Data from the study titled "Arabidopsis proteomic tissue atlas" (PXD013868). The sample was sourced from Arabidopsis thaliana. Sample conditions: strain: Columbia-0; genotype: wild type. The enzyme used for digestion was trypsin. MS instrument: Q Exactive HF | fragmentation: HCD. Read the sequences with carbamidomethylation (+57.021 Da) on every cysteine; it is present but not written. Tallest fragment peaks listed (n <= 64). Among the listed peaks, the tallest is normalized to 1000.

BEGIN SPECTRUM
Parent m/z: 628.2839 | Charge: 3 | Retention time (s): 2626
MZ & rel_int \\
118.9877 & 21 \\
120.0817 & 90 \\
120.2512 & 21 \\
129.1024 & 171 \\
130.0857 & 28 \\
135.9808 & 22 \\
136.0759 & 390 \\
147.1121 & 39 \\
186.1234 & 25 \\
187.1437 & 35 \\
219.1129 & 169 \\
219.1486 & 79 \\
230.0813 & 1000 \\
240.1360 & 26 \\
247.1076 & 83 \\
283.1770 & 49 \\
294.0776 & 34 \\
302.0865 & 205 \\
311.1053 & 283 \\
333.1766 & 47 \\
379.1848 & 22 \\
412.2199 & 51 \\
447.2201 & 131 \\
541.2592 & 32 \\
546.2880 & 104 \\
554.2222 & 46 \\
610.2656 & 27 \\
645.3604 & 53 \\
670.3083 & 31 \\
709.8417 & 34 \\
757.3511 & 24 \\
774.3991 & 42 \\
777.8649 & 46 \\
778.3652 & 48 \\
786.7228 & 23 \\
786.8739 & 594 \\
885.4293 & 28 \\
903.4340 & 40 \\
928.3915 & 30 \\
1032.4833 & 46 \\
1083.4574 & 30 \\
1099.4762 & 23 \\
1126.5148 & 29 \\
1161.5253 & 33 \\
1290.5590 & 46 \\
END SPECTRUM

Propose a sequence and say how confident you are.
YM[+15.9949]PGKEEEEEVVNGEK, almost certain

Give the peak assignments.
129.1024  y1-H2O
130.0857  y1-NH3
136.0759  immonium Y
147.1121  y1
186.1234  internal GK
247.1076  b2-CH4SO
283.1770  internal PGK
311.1053  b2
333.1766  y3
379.1848  y7-NH3++
412.2199  internal PGKE
447.2201  y4
541.2592  internal PGKEE
546.2880  y5
645.3604  y6
670.3083  internal PGKEEE
709.8417  y12++
774.3991  y7
777.8649  y14-H2O++
778.3652  y14-NH3++
786.8739  y14++
885.4293  y8-H2O
903.4340  y8
1032.4833  y9
1161.5253  y10
1290.5590  y11